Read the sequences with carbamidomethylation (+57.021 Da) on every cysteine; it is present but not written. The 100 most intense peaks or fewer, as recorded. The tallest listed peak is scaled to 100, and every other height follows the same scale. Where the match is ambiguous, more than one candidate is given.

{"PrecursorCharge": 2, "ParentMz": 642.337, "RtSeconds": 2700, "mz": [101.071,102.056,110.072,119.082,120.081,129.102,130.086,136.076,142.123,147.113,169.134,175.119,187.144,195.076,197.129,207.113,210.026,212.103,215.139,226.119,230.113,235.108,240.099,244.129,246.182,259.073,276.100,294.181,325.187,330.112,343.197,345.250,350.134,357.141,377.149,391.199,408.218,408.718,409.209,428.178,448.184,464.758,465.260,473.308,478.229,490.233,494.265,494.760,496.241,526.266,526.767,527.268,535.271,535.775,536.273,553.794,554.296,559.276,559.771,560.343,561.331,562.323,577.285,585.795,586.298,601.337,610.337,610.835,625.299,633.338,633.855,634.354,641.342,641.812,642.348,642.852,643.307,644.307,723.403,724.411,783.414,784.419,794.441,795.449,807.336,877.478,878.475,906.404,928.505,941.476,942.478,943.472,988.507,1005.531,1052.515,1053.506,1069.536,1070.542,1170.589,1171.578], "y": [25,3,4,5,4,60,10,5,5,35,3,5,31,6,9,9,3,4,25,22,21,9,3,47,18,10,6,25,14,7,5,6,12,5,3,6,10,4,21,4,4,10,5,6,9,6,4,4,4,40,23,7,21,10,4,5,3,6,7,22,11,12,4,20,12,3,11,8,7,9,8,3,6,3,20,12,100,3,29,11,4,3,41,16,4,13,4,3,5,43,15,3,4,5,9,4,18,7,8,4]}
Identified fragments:
- y1, 147.113
- y2, 246.182
- y3, 345.250
- y4, 473.308
- y5, 560.343
- y6, 723.403
- y7, 794.441
- y8, 941.476
- y9, 1069.536
- y9 2+, 535.271
- y10, 1170.589
- y10 2+, 585.795
- b2, 215.139
- b3, 343.197
- b4, 490.233
- y1-H2O, 129.102
- y1-NH3, 130.086
- y8-CH4SO, 877.478
- y9-CH4SO, 1005.531
- y9-NH3, 1052.515
- y9-H2O 2+, 526.266
- y10-CH4SO 2+, 553.794
- y10-NH3 2+, 577.285
- b2-H2O, 197.129
- b3-H2O, 325.187
- a2, 187.144
- precursor-CH4SO 2+, 610.337
- int(AY-CO), 207.113
- int(TQ-H2O), 212.103
- int(TQ), 230.113
- int(AY), 235.108
- int(QM[Oxidation]), 276.100
- int(TQM[Oxidation]), 377.149
- int(TQM[Oxidation]A), 448.184
- int(YSQV), 478.229
- imm Q, 101.071
- imm Y, 136.076
- y9-H2O 2+ iso1, 526.767
- y9-H2O 2+ iso2, 527.268
- y9 2+ iso1, 535.775
- y9 2+ iso2, 536.273
- y10-CH4SO 2+ iso1, 554.296
- y10 2+ iso1, 586.298
- precursor-CH4SO 2+ iso1, 610.835
- y6 iso1, 724.411
- y7 iso1, 795.449
- y8-CH4SO iso1, 878.475
- y8 iso1, 942.478
- y9 iso1, 1070.542
Top hit: ITQM[Oxidation]AYSQVVK, probability 99%
Modified residues: oxidation on M4 | Formula: C56H94N14O18S | Calculated mass: 1282.6591 Da | Intensity explained: 60% | Neutral mass: 1282.659 Da

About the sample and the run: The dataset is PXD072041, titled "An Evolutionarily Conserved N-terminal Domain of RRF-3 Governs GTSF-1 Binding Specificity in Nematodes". Organisms in this study: Caenorhabditis briggsae and Pristionchus pacificus. Gravid adult lysate immunoprecipitation; short SDS-PAGE run, in-gel trypsin digestion, StageTip desalting; nano-LC C18 94 min gradient on Q Exactive Plus, top 10 data-dependent acquisition, label-free quantification with MaxQuant. The enzyme used for digestion was trypsin. Fragment spectra were generated by HCD and measured on Q Exactive Plus.